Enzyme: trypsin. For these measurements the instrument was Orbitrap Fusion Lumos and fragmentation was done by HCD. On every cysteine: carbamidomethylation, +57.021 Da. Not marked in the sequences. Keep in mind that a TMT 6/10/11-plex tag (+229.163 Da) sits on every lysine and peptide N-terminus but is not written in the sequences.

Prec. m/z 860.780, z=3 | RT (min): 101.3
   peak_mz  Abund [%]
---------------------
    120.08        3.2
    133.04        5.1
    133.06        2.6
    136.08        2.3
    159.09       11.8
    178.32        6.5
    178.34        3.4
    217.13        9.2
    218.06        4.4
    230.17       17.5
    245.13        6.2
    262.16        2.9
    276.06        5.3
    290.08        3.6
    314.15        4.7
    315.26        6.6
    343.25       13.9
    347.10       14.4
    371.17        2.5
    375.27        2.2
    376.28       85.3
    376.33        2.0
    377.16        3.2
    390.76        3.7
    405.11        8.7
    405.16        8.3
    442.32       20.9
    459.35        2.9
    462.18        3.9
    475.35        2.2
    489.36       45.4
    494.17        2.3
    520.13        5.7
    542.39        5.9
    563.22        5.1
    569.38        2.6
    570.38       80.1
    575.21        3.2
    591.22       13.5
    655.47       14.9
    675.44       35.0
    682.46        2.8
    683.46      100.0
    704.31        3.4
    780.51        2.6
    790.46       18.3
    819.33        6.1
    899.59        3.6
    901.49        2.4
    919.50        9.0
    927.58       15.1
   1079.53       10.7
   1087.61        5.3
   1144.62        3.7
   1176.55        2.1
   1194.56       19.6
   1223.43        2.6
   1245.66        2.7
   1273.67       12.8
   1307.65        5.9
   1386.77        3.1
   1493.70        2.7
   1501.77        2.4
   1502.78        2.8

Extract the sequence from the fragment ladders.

The precursor m/z of 860.780 at charge 3+ translates to a neutral mass of 2579.318 Da.

Take water plus a proton (19.018) as the start and read the y series from the C-terminus:
y1 376.28: +357.26 = K(+229.16)
y2 489.36: +113.08 = L/I
y3 675.44: +186.08 = W
y4 790.46: +115.02 = D
y5 919.50: +129.04 = E
y6 1079.53: +160.03 = C(+57.02)
y7 1194.56: +115.03 = D
y8 1307.65: +113.09 = L/I
y10 1493.70: +186.05 = a gap (could be A + D, or E + G, in either order)
Last y ion to MH+: 1086.63 = a gap of unknown composition

For the b series, read from the N-terminus and start from a proton (1.007):
b1 343.25: +342.24 = L/I with the terminal +229.16
b2 442.32: +99.07 = V
b3 570.38: +128.06 = Q
b4 683.46: +113.08 = L/I
b5 780.51: +97.05 = P
b6 927.58: +147.07 = F
b7 1087.61: +160.03 = C(+57.02)
b8 1144.62: +57.01 = G
b9 1273.67: +129.05 = E
b10 1386.77: +113.10 = L/I

The match is IVQIPFCGEIDCEDWIK (calculated mass 2579.317 Da). The steps do not tell L from I, so the letters chosen there are not shown by the ladders.

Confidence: secure
Peaks accounted for: 120.08 imm F, 133.04 imm C(cam), 159.09 imm W, 217.13 internal PF-28, 218.06 internal CG, 230.17 tag ion, 245.13 internal PF, 276.06 internal DC, 290.08 internal CE, 315.26 a1, 343.25 b1, 347.10 internal CGE, 376.28 y1, 405.11 internal DCE, 405.16 internal PFC, 442.32 b2, 462.18 internal PFCG, 489.36 y2, 494.17 internal FCGE, 520.13 internal DCED, 542.39 a3, 570.38 b3, 591.22 internal PFCGE, 655.47 a4, 675.44 y3, 683.46 b4, 704.31 internal PFCGEI, 780.51 b5, 790.46 y4, 899.59 a6, 901.49 y5-18, 919.50 y5, 927.58 b6, 1079.53 y6, 1087.61 b7, 1144.62 b8, 1176.55 y7-18, 1194.56 y7, 1273.67 b9, 1307.65 y8, 1386.77 b10, 1493.70 y10, 1501.77 b11, 1502.78 b11 iso1